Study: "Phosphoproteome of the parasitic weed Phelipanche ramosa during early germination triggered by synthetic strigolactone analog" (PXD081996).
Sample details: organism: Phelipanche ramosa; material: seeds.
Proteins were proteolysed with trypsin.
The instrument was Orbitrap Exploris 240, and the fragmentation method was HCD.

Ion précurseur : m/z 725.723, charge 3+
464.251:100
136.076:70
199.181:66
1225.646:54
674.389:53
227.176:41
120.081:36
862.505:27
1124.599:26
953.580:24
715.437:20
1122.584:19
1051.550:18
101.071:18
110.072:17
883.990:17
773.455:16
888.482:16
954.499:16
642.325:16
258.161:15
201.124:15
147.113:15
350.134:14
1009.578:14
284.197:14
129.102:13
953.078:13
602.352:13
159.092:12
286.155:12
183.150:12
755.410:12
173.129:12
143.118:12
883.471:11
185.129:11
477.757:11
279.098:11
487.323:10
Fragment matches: 147.113 [y1] | 464.251 [y4] | 674.389 [y6] | 773.455 [y7] | 888.482 [y8] | 1051.550 [y9] | 1122.584 [y10] | 286.155 [b2] | 642.325 [b6] | 755.410 [b7] | 129.102 [y1-H2O] | 258.161 [a2] | 185.129 [AL internal] | 279.098 [YD internal] | 350.134 [AYD internal] | 136.076 [imm. Y] | 159.092 [imm. W]
Top hit: WVGGE(me)VLNALAYDVPIPGYK - 85% or another sequence or form - 15%
Cleavages seen: 10 of 19; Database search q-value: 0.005; Stretches of unproven order: W1-V2, G3-V6, N8-L10, P15-I16, P17-Y19